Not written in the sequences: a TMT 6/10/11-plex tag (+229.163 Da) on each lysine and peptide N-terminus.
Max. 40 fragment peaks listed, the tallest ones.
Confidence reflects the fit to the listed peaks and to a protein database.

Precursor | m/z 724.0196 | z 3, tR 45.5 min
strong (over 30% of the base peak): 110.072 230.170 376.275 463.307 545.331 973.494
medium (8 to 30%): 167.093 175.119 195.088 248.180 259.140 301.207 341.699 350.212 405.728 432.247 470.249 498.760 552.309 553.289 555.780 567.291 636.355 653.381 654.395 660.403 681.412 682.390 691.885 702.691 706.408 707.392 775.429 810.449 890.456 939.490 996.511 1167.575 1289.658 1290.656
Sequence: AMLHQEGHM(+15.99)DDALSLTR - 99%
PTMs: oxidation on M9
Explained intensity: 63%
Bond coverage: 12 of 16
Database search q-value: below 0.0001
Precursor neutral mass: 2169.037 Da
Residues the ladder does not order: A12-T16
Fragment annotation:
110.072: imm(H)
167.093: GH-28 internal
175.119: y1
195.088: GH internal
230.170: whole tag
259.140: y2-17
301.207: b1
341.699: b4^2+
405.728: b5^2+
432.247: b2
470.249: b6^2+
498.760: b7^2+
545.331: b3
567.291: b8^2+
654.395: a4
660.403: y6
682.390: b4
702.691: precursor-64^3+
775.429: y7
810.449: b5
890.456: y8
939.490: b6
973.494: y9-64
996.511: b7
1167.575: y11-64

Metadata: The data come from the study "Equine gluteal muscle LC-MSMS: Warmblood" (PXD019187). The sample was prepared from Equus caballus. Protein cleavage by trypsin. Instrument = Q Exactive HF.